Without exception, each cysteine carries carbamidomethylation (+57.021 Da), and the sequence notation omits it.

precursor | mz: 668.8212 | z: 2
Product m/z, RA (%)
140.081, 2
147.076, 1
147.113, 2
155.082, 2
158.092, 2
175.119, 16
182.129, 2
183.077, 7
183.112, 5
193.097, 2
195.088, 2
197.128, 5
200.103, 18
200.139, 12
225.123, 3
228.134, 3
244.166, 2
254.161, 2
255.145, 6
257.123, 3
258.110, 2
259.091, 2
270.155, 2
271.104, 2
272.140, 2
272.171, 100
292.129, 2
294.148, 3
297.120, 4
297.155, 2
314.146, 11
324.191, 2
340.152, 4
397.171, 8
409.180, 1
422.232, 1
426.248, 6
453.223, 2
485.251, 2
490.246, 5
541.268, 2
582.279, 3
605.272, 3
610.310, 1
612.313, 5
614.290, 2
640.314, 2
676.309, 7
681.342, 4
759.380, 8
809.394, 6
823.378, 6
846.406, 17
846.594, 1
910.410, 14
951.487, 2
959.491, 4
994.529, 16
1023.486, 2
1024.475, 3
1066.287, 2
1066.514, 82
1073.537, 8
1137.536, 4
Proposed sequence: AQNLSFADAM[Oxidation]PR (very strong)
Modifications: oxidation on M10 | Calculated mass: 1335.6241 Da | Error: +2.8 ppm | Intensity explained: 59% | Bonds covered: 9 of 11 | Order not fixed by the main ion series: A1-Q2, A9-M10
Annotated peaks: 158.092 [y1-NH3], 175.119 [y1], 183.077 [b2-NH3], 200.103 [b2], 200.139 [int NL-CO], 228.134 [int NL], 254.161 [y2-H2O], 255.145 [y2-NH3], 258.110 [int ADA], 272.171 [y2], 297.120 [b3-NH3], 314.146 [b3], 426.248 [y4-CH4SO], 490.246 [y4], 605.272 [y5], 612.313 [y6-CH4SO], 676.309 [y6], 759.380 [y7-CH4SO], 823.378 [y7], 846.406 [y8-CH4SO], 910.410 [y8], 959.491 [y9-CH4SO], 1023.486 [y9], 1073.537 [y10-CH4SO], 1137.536 [y10]

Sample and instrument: The sample was prepared from Cupriavidus metallidurans CH34. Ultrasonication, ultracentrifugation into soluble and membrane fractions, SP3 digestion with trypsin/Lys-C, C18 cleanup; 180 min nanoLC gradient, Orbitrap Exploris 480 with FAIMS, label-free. Sample conditions: medium: Tris-buffered mineral salt medium with sodium gluconate. Protein cleavage by trypsin. Instrument used: Orbitrap Exploris 480. Fragmentation used: HCD.